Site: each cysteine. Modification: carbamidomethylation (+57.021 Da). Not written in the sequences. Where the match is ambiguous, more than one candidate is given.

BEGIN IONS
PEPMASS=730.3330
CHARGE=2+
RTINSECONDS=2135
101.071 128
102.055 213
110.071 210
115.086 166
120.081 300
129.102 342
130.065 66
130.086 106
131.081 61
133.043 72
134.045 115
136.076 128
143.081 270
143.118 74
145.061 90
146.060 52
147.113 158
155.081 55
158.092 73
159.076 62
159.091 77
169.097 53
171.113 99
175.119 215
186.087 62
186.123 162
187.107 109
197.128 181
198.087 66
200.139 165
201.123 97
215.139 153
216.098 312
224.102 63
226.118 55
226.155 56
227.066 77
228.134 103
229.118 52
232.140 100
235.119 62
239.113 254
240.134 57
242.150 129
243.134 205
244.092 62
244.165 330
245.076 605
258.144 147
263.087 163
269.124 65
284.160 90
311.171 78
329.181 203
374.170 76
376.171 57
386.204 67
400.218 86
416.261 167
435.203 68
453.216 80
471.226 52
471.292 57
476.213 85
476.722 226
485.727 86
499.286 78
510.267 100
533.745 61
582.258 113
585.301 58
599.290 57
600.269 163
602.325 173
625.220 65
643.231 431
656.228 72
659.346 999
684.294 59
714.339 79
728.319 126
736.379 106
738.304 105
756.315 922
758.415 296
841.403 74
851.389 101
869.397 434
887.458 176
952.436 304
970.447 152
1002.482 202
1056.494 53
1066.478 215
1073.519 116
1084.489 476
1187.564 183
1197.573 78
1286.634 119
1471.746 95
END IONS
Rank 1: THSDSDILTNIED (confident)
Formula: C59H94N16O27; Precursor error: +2.7 ppm; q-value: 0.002; Measured neutral mass: 1458.651 Da; Peptide ends: one end was not made by the enzyme
Fragment assignments: 134.045 y1 +D; 263.087 y2 +E; 376.171 y3 +I; 239.113 b2 +TH; 643.231 b6; 756.315 b7 +I; 869.397 b8 +L; 435.203 b8^2; 970.447 b9 +T; 485.727 b9^2; 1084.489 b10 +N; 1197.573 b11 +I; 599.290 b11^2; 245.076 y2-H2O; 625.220 b6-H2O; 738.304 b7-H2O; 851.389 b8-H2O; 952.436 b9-H2O; 476.722 b9-H2O^2; 1066.478 b10-H2O; 533.745 b10-H2O^2; 728.319 a7; 841.403 a8; 1056.494 a10; 311.171 internal LTN-H2O; 329.181 internal LTN; 102.055 imm. E; 110.071 imm. H

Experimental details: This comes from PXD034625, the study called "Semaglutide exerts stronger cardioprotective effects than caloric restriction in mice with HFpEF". Sample origin: Mus musculus. Protease for the digest: trypsin. The fragments were produced by HCD.